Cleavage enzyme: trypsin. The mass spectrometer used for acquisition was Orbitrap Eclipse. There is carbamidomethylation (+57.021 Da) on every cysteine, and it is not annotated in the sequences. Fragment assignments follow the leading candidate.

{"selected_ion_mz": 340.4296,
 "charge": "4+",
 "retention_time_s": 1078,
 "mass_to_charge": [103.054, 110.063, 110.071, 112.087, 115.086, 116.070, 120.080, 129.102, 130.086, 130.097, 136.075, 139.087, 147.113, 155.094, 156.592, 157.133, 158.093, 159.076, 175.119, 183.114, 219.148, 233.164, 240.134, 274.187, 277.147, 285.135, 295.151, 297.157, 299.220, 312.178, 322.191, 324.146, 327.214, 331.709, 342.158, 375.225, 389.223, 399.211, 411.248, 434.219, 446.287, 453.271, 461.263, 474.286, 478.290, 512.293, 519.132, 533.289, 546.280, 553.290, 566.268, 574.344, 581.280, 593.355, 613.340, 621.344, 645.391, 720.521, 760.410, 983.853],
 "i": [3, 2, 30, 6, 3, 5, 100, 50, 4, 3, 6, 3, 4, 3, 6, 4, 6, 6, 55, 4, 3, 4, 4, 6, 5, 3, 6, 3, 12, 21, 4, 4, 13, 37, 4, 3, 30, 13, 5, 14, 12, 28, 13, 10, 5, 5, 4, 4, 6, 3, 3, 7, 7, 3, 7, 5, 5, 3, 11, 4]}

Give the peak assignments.
  175.119 y1+ +R
  312.178 y2+ +H
  156.592 y2++
  411.248 y3+ +V
  512.293 y4+ +T
  613.340 y5+ +T
  760.410 y6+ +F
  158.093 y1-NH3+
  295.151 y2-NH3+
  240.134 b2-H2O+
  297.157 b3-H2O+
  581.280 b5-H2O+
  285.135 int(FH)
  342.158 int(GFH)
  110.071 immonium H
  112.087 immonium R-NH3
  120.080 immonium F

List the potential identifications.
EKGFHFTTVHR, probability 99%

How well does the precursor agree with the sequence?
Taking 340.4296 as the calculated m/z, the error equals +0.1 ppm.

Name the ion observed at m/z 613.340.
m/z: 613.340 | Ion: y5+ | Description: the last 5 residues (TTVHR), charge 1+

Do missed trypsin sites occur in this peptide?
1, after K2.